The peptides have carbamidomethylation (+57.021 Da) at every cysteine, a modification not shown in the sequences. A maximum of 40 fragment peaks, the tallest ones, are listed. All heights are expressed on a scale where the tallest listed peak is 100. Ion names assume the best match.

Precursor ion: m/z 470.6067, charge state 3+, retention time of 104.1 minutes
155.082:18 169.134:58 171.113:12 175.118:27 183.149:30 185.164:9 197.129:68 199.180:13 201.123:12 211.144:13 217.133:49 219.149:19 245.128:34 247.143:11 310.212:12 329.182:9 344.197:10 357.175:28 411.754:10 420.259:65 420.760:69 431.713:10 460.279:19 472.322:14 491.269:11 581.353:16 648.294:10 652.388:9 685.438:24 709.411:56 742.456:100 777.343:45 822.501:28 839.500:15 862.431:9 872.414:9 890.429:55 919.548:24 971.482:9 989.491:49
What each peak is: y1 = 175.118 | y5 = 581.353 | y6 = 652.388 | y7 = 709.411 | y8 = 822.501 | y8 2+ = 411.754 | y9 = 919.548 | y9 2+ = 460.279 | b2 = 245.128 | b3 = 344.197 | b4 = 491.269 | a2 = 217.133
Matches:
1. PFVFPLGAGHVIR - 99%
Monoisotopic mass: 1408.7979 Da | Share of listed intensity explained: 27% | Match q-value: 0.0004 | From protein: Peptidyl-prolyl cis-trans isomerase (fbp, Q1LQ78) | Observed mass: 1408.798 Da | Peptide ends: one end was not made by the enzyme | Order not shown by the fragments: P1-F2, G9-I12

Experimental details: This sample is of Cupriavidus metallidurans CH34 origin. Sample conditions: medium: Tris-buffered mineral salt medium with sodium gluconate. The enzyme used for digestion was trypsin. The instrument in this experiment was Orbitrap Exploris 480; ions were fragmented by HCD.